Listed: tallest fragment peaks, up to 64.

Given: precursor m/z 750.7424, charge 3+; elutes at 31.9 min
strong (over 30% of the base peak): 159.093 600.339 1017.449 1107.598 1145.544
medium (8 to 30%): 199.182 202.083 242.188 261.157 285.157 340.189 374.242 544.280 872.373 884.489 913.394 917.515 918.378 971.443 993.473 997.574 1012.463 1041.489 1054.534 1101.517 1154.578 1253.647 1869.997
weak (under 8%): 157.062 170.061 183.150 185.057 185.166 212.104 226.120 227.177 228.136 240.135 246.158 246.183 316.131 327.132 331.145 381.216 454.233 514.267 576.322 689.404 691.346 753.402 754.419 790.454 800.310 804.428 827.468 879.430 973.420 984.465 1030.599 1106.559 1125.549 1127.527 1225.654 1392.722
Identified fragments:
m/z 261.157: y_2 +NK
m/z 374.242: y_3 +L
m/z 600.339: y_5 +PE
m/z 827.468: y_7 +NI
m/z 884.489: y_8 +G
m/z 997.574: y_9 +I
m/z 242.188: b_2 +IK
m/z 1041.489: b_9
m/z 1154.578: b_10 +L
m/z 1253.647: b_11 +V
m/z 1225.654: a_11
m/z 285.157: IGN internal
m/z 327.132: PND internal
m/z 340.189: IPE internal
m/z 454.233: NIPE internal
Potential peptides:
1. IKPNDKDDDLVIGNIPELNK: 0.90
Mods: none
Precursor error: +6.7 ppm
Intensity explained: 27%
Cleavages seen: 9 of 19
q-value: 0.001
Precursor neutral mass: 2249.205 Da

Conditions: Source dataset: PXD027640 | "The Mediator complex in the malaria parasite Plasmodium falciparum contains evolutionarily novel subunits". Sample source (organism): Plasmodium falciparum 3D7. Recorded for this sample: strain: 3D7; genotype: PfMed31 HA-tagged; treatment: bait: PfMed31-HA. Enzyme used for proteolysis: trypsin. These spectra were measured on Q Exactive.